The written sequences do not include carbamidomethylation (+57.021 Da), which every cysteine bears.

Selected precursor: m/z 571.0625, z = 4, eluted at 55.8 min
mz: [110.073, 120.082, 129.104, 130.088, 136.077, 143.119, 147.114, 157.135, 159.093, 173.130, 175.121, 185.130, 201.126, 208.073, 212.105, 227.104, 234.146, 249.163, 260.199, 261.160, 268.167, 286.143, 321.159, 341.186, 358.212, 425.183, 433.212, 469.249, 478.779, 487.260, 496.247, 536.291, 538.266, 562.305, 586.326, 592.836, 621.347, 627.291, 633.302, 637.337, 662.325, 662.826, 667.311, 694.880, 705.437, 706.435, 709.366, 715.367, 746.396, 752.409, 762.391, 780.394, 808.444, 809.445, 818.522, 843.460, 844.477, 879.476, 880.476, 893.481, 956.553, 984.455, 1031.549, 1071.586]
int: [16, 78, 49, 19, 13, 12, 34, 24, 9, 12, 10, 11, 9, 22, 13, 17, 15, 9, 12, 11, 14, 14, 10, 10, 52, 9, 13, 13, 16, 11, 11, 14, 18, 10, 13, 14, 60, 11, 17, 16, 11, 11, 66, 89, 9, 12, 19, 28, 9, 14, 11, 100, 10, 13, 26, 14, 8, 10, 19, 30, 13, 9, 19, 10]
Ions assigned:
110.073  imm H
120.082  imm F
129.104  y1-H2O
130.088  y1-NH3
147.114  y1
212.105  internal PN
227.104  internal EP
261.160  y2
286.143  internal GLD
341.186  y3-NH3
358.212  y3
425.183  b4
433.212  internal FGLD
469.249  y4-H2O
478.779  y8++
487.260  y4
536.291  y9++
538.266  b5
586.326  y5
592.836  y10++
621.347  y11++
667.311  b6
694.880  y12++
715.367  y6
762.391  b7-H2O
780.394  b7
843.460  y7
893.481  b8
956.553  y8
1071.586  y9
Proposed sequence: ASEHLELIFGLDLKEVEPNK
Confidence: 99%
Other contenders: nothing close
Mods: none | Molecular formula: C103H165N25O33 | Precursor error: +9.1 ppm | Matched intensity: 66% | Neutral mass: 2280.221 Da | Stretches of unproven order: A1-H4

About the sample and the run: Organism of origin: Homo sapiens. Digestion of the proteins employed trypsin. Note that fragmentation was by HCD.